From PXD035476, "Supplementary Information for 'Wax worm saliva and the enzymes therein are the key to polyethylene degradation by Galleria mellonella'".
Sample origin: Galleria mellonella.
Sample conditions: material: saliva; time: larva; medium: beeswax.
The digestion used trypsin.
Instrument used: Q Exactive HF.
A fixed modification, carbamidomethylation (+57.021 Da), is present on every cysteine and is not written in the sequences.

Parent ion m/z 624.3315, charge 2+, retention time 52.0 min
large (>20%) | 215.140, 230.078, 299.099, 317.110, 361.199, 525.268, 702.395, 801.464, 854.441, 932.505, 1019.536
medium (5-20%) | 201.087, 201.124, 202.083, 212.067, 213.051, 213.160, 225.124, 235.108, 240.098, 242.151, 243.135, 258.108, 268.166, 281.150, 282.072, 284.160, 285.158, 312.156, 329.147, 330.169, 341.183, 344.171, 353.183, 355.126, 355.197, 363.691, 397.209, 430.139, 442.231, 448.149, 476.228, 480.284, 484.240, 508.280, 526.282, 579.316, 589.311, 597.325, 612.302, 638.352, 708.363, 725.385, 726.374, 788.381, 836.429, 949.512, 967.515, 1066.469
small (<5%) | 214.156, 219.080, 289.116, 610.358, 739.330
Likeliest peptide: ELSPVAEQLVY
Confidence: 0.99
Next best: none found
Modifications: none | Formula: C57H90N12O19 | Monoisotopic mass: 1246.6445 Da | Cleavages seen: 7 of 10 | Source protein: Apolipophorin isoform X1 (LOC113521068, A0A6J1X726) | Position in protein: 375-385 | Protein's organism: Galleria mellonella | Measured neutral mass: 1246.648 Da | Peptide ends: one end was not made by the enzyme
Annotated peaks: y(2) (281.150); b(2) (243.135); b(3) (330.169); b(5) (526.282); b(6) (597.325); b(7) (726.374); b(8) (854.441); b(9) (967.515); b(2)-H2O (225.124); b(3)-H2O (312.156); b(5)-H2O (508.280); b(6)-H2O (579.316); b(7)-H2O (708.363); b(8)-H2O (836.429); b(9)-H2O (949.512); a(2) (215.140); PVA internal (268.166); SPV internal (284.160); AEQ internal (329.147); SPVA internal (355.197); PVAE internal (397.209); AEQL internal (442.231); PVAEQ internal (525.268); PVAEQL internal (638.352)